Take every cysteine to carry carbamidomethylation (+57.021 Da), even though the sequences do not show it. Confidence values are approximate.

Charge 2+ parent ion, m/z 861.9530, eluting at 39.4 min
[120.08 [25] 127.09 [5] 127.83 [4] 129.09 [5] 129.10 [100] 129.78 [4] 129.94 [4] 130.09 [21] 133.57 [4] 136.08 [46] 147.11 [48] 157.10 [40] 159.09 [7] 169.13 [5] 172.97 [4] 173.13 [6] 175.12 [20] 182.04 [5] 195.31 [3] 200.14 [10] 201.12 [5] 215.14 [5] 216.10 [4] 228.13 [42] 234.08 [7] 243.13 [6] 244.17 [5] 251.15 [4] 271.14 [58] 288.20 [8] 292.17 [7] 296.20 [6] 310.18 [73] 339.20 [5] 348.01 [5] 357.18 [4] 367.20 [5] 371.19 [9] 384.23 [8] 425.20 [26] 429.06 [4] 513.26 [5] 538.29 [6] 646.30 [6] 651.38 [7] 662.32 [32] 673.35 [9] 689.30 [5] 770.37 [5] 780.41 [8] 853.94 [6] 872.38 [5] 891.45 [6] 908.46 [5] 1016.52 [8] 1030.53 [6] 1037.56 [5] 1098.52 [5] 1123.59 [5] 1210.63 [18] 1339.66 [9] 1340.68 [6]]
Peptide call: [Carbamyl]-LNLESSKQELIDYK [secure]
Modified residues: carbamylation on the N-terminus
Chemical formula: C75H123N19O27
Precursor mass error: +4.6 ppm
Matched intensity: 69%
Species: Homo sapiens
Observed mass: 1721.891 Da
Residues whose order the peaks leave open: S6-K7
Peak annotations:
[120.08 [25](?) 127.09 [5](?) 127.83 [4](?) 129.09 [5](?) 129.10 [100](a1) 129.78 [4](?) 129.94 [4](?) 130.09 [21](y1-NH3) 133.57 [4](?) 136.08 [46](Imm-Y) 147.11 [48](y1) 157.10 [40](b1) 159.09 [7](?) 169.13 [5](?) 172.97 [4](?) 173.13 [6](?) 175.12 [20](?) 182.04 [5](?) 195.31 [3](?) 200.14 [10](int(NL-CO)) 201.12 [5](?) 215.14 [5](int(LE-CO)) 216.10 [4](?) 228.13 [42](int(NL)) 234.08 [7](?) 243.13 [6](int(LE)) 244.17 [5](?) 251.15 [4](?) 271.14 [58](b2) 288.20 [8](?) 292.17 [7](y2-H2O) 296.20 [6](?) 310.18 [73](y2) 339.20 [5](?) 348.01 [5](?) 357.18 [4](int(NLE)) 367.20 [5](b3-NH3) 371.19 [9](int(QEL)) 384.23 [8](b3) 425.20 [26](y3) 429.06 [4](?) 513.26 [5](b4) 538.29 [6](y4) 646.30 [6](?) 651.38 [7](y5) 662.32 [32](?) 673.35 [9](?) 689.30 [5](?) 770.37 [5](?) 780.41 [8](y6) 853.94 [6](?) 872.38 [5](?) 891.45 [6](y7-NH3) 908.46 [5](y7) 1016.52 [8](?) 1030.53 [6](?) 1037.56 [5](?) 1098.52 [5](?) 1123.59 [5](y9) 1210.63 [18](y10) 1339.66 [9](y11) 1340.68 [6](?)]

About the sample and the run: Species of origin: Homo sapiens. Pilot study comparing proteomics quantification strategies (label-free, tandem mass tag labelling and data-independent acquisition) on lung squamous cell carcinomas and adjacent lung tissues. This dataset is the label-free arm: four tumour and four adjacent non-tumour tissue samples, each split into 12 basic reversed-phase fractions and injected in duplicate. Conditions of this sample: material: lung tissue; clinical group: lung squamous cell carcinoma tumor; method: label-free LC-MS/MS, Q Exactive, basic reversed-phase fractionation; fraction: bRPLC fraction 01. The protease here was trypsin. The data were collected using HCD fragmentation.